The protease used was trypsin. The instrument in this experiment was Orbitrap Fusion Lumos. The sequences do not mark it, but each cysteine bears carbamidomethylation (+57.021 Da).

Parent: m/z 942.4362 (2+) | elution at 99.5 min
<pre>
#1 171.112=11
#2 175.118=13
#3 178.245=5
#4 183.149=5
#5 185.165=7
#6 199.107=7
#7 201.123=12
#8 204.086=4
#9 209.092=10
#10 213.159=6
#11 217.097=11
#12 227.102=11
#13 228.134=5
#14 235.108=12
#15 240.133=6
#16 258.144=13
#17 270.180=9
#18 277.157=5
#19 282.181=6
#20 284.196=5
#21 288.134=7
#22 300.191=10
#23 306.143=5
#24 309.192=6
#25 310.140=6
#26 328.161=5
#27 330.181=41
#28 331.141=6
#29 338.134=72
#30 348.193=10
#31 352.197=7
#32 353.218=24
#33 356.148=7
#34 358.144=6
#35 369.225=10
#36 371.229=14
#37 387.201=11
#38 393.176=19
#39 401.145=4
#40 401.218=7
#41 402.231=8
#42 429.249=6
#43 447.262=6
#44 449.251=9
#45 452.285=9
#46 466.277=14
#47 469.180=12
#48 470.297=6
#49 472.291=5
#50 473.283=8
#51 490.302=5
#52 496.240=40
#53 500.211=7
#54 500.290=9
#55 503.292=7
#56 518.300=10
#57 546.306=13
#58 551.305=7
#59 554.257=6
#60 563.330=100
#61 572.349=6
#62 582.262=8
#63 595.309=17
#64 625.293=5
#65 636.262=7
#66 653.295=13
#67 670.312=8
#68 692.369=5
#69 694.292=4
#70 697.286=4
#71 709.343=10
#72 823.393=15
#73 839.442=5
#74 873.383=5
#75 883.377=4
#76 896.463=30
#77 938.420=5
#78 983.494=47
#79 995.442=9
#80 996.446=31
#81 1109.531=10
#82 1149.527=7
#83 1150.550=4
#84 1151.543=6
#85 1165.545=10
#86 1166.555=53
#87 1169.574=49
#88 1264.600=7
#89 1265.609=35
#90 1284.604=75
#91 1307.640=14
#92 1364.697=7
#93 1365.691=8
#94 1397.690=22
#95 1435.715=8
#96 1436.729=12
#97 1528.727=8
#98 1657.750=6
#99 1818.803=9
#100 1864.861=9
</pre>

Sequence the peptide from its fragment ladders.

Given a precursor m/z of 942.4362 and a charge of 2+, the neutral mass equals 1882.858 Da.

y series from the C-terminal end, starting value H2O + H+ (19.018):
y1 175.118: +156.100 = R
y3 369.225: +194.107 = maybe P + P
y4 466.277: +97.052 = P
y5 563.330: +97.053 = P
y6 692.369: +129.039 = E
y7 839.442: +147.073 = F
y8 896.463: +57.021 = G
y9 983.494: +87.031 = S
y10 1169.574: +186.080 = W
y11 1284.604: +115.030 = D
y12 1397.690: +113.086 = L/I
y13 1528.727: +131.037 = M
Delta (MH+ - last y): 355.14 = a gap (residues unknown)

b ladder (N-terminus first), start = proton (1.007):
b2 227.102: +226.095 = a mass that would fit E + P
b3 356.148: +129.046 = E

These steps get as far as [226.095]EMLDWSGFEPP[194.107]R, leaving the gaps open. I and L are not distinguished.

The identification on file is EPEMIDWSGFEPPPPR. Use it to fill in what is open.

226.095 = EP (calculated 226.095)
194.107 = PP (calculated 194.106)
Peptide mass: 1882.856 Da (calculated).

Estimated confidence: 0.99
Marked peaks: 175.118 [y1]; 369.225 [y3]; 466.277 [y4]; 563.330 [y5]; 692.369 [y6]; 839.442 [y7]; 896.463 [y8]; 983.494 [y9]; 1169.574 [y10]; 1284.604 [y11]; 1397.690 [y12]; 1528.727 [y13]; 227.102 [b2]; 356.148 [b3]; 352.197 [y3-NH3]; 449.251 [y4-NH3]; 546.306 [y5-NH3]; 209.092 [b2-H2O]; 338.134 [b3-H2O]; 469.180 [b4-H2O]; 582.262 [b5-H2O]; 697.286 [b6-H2O]; 199.107 [a2]; 331.141 [int. WSG]; 358.144 [int. PEM]